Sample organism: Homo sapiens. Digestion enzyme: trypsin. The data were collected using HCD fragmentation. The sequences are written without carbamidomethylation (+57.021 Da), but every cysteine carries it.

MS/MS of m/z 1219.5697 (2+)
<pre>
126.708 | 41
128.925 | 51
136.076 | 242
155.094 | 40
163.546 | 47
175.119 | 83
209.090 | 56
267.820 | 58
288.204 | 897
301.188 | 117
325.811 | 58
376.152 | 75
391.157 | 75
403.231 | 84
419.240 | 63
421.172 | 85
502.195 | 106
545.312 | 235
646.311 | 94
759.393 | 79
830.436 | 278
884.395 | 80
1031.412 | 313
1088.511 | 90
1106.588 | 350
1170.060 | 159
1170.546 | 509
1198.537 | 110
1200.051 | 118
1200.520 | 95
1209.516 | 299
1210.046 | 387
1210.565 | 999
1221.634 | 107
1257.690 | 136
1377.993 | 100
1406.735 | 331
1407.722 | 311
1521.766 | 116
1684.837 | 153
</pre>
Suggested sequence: (ac)-GYEQYAYDGKDYLALNEDLR (fairly confident, 90%)
Modifications: acetylation on the N-terminus; Elemental formula: C109H156N26O38; Precursor mass error: +7.2 ppm; Intensity explained: 56%
Assignments:
mz,ion
175.12,y1
288.20,y2
403.23,y3
646.31,y5
759.39,y6
830.44,y7
1106.59,y9
1221.63,y10
1406.74,y12
1521.77,y13
1684.84,y14
1088.51,y18^2+
1170.06,y19^2+
502.20,b4-H2O
1210.57,p-H2O^2+
421.17,internal-YEQ
136.08,imm Y